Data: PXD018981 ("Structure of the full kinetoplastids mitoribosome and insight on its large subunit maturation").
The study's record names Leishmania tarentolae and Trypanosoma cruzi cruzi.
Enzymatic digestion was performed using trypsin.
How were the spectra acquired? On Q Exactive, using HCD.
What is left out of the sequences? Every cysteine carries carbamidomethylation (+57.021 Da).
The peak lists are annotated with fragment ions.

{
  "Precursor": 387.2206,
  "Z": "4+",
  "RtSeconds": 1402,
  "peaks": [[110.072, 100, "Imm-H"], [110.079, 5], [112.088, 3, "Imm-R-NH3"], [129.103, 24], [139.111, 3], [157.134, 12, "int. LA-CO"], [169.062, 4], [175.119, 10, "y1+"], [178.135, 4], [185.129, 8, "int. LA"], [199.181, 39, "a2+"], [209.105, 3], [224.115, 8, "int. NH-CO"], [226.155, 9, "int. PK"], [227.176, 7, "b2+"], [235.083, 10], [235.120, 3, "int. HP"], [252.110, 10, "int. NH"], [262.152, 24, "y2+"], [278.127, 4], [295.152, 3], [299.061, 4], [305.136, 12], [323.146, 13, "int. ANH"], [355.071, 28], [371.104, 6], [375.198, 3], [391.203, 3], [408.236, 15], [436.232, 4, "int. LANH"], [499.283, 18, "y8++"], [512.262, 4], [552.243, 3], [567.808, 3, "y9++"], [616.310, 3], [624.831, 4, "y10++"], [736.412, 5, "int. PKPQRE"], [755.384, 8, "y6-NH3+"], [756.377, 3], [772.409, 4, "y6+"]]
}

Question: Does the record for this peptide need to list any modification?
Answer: No reportable modification.

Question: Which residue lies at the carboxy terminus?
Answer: Arginine, R.

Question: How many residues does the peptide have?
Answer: 13 amino acid residues.

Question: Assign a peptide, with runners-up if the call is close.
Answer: ILANHPKPQRESR (85%) or LLANHPKPQRESR (10%)

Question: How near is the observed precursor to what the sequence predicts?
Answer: The calculated m/z comes out at 387.2207, for an error of -0.2 ppm.

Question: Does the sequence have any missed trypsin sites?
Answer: It contains 1, located after R10.

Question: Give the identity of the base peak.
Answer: That peak, m/z 110.072, is Imm-H: the immonium ion of histidine.

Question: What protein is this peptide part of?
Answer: Uncharacterized protein (LtaPh_2807600, A0A640KKH6, Leishmania tarentolae), residues 94 to 106; the same sequence is also encoded elsewhere (other genes: 2).